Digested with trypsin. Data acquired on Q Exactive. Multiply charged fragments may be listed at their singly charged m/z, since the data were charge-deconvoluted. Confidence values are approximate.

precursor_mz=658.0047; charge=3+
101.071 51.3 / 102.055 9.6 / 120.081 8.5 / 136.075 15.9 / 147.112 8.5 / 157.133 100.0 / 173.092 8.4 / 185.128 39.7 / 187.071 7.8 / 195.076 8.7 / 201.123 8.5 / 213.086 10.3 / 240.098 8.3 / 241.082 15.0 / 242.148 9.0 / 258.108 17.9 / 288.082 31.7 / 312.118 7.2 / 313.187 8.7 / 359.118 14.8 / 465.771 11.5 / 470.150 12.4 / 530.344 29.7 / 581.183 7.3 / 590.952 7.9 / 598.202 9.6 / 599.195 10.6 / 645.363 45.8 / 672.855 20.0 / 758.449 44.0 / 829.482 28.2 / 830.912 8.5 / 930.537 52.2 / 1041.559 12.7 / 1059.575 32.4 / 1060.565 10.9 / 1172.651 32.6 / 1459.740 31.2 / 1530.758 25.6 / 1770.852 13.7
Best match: ALQEADGDIETAIDNLRK [99%]
Elemental formula: C82H138N24O32; Explained intensity: 83%; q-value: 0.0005; Observed mass: 1970.992 Da
Annotation:
101.071 51.3 "immonium Q" / 102.055 9.6 "immonium E" / 120.081 8.5 "unknown" / 136.075 15.9 "unknown" / 147.112 8.5 "y1+" / 157.133 100.0 "a2+" / 173.092 8.4 "int(TA)" / 185.128 39.7 "b2+" / 187.071 7.8 "int(AD)" / 195.076 8.7 "unknown" / 201.123 8.5 "unknown" / 213.086 10.3 "unknown" / 240.098 8.3 "int(QE-H2O)" / 241.082 15.0 "unknown" / 242.148 9.0 "int(LQ)" / 258.108 17.9 "int(QE)" / 288.082 31.7 "int(DGD)" / 312.118 7.2 "unknown" / 313.187 8.7 "b3+" / 359.118 14.8 "int(ADGD)" / 465.771 11.5 "y8++" / 470.150 12.4 "unknown" / 530.344 29.7 "y4+" / 581.183 7.3 "unknown" / 590.952 7.9 "unknown" / 598.202 9.6 "unknown" / 599.195 10.6 "unknown" / 645.363 45.8 "y5+" / 672.855 20.0 "y12++" / 758.449 44.0 "y6+" / 829.482 28.2 "y7+" / 830.912 8.5 "unknown" / 930.537 52.2 "y8+" / 1041.559 12.7 "y9-H2O+" / 1059.575 32.4 "y9+" / 1060.565 10.9 "unknown" / 1172.651 32.6 "y10+" / 1459.740 31.2 "y13+" / 1530.758 25.6 "y14+" / 1770.852 13.7 "y16-NH3+"